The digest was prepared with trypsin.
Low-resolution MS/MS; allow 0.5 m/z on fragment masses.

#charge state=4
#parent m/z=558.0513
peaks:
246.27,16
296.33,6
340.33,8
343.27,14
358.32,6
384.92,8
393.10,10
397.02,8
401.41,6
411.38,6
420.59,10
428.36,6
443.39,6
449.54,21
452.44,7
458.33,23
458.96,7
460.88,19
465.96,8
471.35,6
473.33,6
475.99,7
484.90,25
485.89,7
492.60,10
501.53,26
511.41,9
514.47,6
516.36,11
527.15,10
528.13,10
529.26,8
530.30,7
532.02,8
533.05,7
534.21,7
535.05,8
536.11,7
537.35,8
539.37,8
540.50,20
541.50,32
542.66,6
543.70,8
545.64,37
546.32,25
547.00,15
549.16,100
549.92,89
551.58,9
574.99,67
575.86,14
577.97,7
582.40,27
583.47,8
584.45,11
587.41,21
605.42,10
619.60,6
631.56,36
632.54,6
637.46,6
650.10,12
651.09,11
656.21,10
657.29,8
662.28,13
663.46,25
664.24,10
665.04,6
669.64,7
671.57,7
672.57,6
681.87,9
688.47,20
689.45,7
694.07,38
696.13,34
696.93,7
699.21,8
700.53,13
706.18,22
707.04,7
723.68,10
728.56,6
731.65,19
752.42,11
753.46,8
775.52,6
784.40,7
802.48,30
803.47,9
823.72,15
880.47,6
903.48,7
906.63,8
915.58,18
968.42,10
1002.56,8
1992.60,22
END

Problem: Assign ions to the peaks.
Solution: 246.27 y2, 465.96 y8(2+), 501.53 y9(2+), 574.99 y10(2+), 631.56 y11(2+), 696.13 y12(2+), 731.65 y13(2+), 823.72 y15(2+), 549.16 y15(3+), 706.18 y19(3+), 584.45 b5, 384.92 b7(2+), 420.59 b8(2+), 968.42 b9, 484.90 b9(2+), 541.50 b10(2+), 906.63 b16(2+), 662.28 b18(3+), 343.27 y3-18, 663.46 b6-18 or y18(3+)

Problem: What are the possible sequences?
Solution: IQKVDPSAEIFADQIRGDVK (98%)